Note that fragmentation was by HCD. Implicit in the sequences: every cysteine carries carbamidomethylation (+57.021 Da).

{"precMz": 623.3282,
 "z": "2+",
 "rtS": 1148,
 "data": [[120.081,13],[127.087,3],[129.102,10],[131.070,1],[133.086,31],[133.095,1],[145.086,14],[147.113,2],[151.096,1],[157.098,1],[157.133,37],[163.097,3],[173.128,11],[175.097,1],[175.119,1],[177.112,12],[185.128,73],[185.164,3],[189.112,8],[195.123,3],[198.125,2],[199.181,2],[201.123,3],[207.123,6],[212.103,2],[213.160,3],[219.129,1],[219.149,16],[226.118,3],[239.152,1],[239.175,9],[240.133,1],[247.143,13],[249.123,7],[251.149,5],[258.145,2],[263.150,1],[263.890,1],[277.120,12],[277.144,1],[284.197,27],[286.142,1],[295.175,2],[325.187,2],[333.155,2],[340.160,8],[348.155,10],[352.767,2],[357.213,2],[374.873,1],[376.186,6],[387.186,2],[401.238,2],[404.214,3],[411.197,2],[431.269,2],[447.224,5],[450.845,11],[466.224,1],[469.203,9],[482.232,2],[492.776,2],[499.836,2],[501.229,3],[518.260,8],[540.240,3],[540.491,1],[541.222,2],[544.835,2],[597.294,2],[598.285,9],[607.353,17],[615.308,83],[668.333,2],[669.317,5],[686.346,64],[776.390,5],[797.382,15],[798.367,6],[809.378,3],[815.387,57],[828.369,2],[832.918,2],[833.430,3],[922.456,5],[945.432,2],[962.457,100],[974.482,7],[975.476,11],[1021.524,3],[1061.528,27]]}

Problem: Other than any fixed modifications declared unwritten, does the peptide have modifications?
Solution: The answer is no.

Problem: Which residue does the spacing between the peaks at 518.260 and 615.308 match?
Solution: Delta = 97.048; match: proline (P) (residue mass 97.053).

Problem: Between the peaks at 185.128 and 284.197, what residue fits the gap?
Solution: gap=99.069; residue=valine (V); residue mass=99.068

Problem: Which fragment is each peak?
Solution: 147.113 y_1 +K; 404.214 y_3 +QE; 518.260 y_4 +N; 615.308 y_5 +P; 686.346 y_6 +A; 815.387 y_7 +E; 962.457 y_8 +F; 1061.528 y_9 +V; 185.128 b_2 +AL; 284.197 b_3 +V; 431.269 b_4 +F; 129.102 y_1-H2O; 258.145 y_2-H2O; 387.186 y_3-NH3; 501.229 y_4-NH3; 597.294 y_5-H2O; 598.285 y_5-NH3; 668.333 y_6-H2O; 669.317 y_6-NH3; 797.382 y_7-H2O; 798.367 y_7-NH3; 945.432 y_8-NH3; 157.133 a_2; 185.164 int(LV-CO); 212.103 int(PN); 213.160 int(LV); 219.149 int(VF-CO); 247.143 int(VF); 249.123 int(FE-CO); 277.120 int(FE); 340.160 int(PNQ); 348.155 int(FEA); 376.186 int(VFE); 411.197 int(APNQ); 447.224 int(VFEA); 469.203 int(PNQE); 120.081 imm F

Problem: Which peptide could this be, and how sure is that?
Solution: ALVFEAPNQEK
Confidence: very strong

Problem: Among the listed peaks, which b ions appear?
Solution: b2, b3 and b4.

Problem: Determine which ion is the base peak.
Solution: m/z 962.457 is identified as y_8, representing the last 8 residues (FEAPNQEK), charge 1+.